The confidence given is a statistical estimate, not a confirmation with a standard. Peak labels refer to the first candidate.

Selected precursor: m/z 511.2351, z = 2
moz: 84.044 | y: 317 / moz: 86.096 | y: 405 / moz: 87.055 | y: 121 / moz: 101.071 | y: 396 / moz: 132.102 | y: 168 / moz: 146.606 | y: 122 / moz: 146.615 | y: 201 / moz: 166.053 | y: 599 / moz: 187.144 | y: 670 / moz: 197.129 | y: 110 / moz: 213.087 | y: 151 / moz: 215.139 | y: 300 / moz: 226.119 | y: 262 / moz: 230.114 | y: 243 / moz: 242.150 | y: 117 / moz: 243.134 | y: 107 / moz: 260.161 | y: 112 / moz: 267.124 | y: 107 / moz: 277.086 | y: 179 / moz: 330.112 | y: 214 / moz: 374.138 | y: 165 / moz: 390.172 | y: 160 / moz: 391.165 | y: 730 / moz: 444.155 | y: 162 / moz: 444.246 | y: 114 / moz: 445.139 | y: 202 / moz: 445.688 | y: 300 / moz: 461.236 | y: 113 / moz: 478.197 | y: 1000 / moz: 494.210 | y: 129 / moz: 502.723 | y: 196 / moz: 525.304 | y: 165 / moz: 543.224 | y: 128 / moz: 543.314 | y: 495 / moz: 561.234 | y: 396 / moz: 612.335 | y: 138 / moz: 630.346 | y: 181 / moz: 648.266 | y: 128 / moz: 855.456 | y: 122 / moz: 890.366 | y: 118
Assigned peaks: 132.102 is y(1) | 260.161 is y(2) | 461.236 is y(4) | 561.234 is b(5) | 648.266 is b(6) | 890.366 is b(8) | 242.150 is y(2)-H2O | 243.134 is y(2)-NH3 | 330.112 is b(3)-NH3 | 444.155 is b(4)-H2O | 445.139 is b(4)-NH3 | 543.224 is b(5)-H2O | 101.071 is a(1) | 502.723 is parent-NH3^2 | 84.044 is imm. Q-NH3 | 86.096 is imm. L/I | 87.055 is imm. N
Likeliest peptide: QAM[Oxidation]DVSNQL
Est. probability: 99%
Theoretical neutral mass: 1020.4546 Da
Mass error: +1.0 ppm
Source protein: Glutathione S-transferase Mu 4 (GSTM4, Q03013)
Observed mass: 1020.456 Da
Probably mixed in: TLTQVSPQM[Oxidation] (2+, m/z 510.76): 166.053 is y(1) | 215.139 is b(2) | 391.165 is y(3) | 444.246 is b(4) | 478.197 is y(4) | 543.314 is b(5) | 630.346 is b(6) | 855.456 is b(8)

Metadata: The sample was sourced from Homo sapiens. Recorded for this sample: run type: fraction series; strain: SK-N-MC expressing HLA-A*02:01; material: cells; health: Ewing sarcoma; treatment: interferon gamma; dose: 100 IU/mL; time: 24 h; extract: HLA class I peptides (bb7.2 immunoprecipitation); fraction: 4. Protease digestion: not performed. The instrument in this experiment was Orbitrap Fusion; ions were fragmented by HCD.